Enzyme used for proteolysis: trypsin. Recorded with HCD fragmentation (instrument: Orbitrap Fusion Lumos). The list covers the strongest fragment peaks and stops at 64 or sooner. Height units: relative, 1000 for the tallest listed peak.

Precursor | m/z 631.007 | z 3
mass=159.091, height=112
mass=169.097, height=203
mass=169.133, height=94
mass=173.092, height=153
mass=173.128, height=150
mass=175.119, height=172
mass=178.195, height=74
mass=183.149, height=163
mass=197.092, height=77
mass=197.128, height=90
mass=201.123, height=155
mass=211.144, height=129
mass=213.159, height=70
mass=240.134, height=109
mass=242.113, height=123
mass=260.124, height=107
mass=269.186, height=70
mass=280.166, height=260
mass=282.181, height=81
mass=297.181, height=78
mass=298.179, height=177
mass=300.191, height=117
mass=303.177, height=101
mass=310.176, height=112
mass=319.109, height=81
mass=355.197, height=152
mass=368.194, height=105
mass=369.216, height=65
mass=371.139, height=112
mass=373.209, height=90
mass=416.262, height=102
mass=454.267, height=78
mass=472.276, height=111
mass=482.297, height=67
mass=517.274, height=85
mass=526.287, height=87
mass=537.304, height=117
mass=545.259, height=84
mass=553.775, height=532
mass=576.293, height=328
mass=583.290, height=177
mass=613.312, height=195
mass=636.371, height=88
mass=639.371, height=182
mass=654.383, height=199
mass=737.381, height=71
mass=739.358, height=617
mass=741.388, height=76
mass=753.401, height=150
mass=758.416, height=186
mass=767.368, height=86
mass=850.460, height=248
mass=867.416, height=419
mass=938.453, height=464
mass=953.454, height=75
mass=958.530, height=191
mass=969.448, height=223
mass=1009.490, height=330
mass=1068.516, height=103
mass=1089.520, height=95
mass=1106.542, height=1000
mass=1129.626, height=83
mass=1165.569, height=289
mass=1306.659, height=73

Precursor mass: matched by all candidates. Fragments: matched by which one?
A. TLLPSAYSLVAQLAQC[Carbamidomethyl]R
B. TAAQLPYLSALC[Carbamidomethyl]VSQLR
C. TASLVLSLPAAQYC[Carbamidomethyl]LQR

C. Match counts for b and y ions: 1 for A, 5 for B and 15 for C.

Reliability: 0.99
Fragment ions: 175.119 y1; 303.177 y2; 416.262 y3; 576.293 y4; 739.358 y5; 867.416 y6; 938.453 y7; 1009.490 y8; 1106.542 y9; 553.775 y9++; 1306.659 y11; 173.092 b2; 260.124 b3; 373.209 b4; 472.276 b5; 1089.520 y9-NH3; 545.259 y9-NH3++; 242.113 b3-H2O; 355.197 b4-H2O; 454.267 b5-H2O; 654.383 b7-H2O; 169.097 int PA; 173.128 int SL-CO; 183.149 int LP-CO; 201.123 int SL; 211.144 int LP; 213.159 int LV; 240.134 int PAA; 280.166 int SLP-H2O; 282.181 int LPA; 298.179 int SLP; 300.191 int SLV; 368.194 int PAAQ; 369.216 int SLPA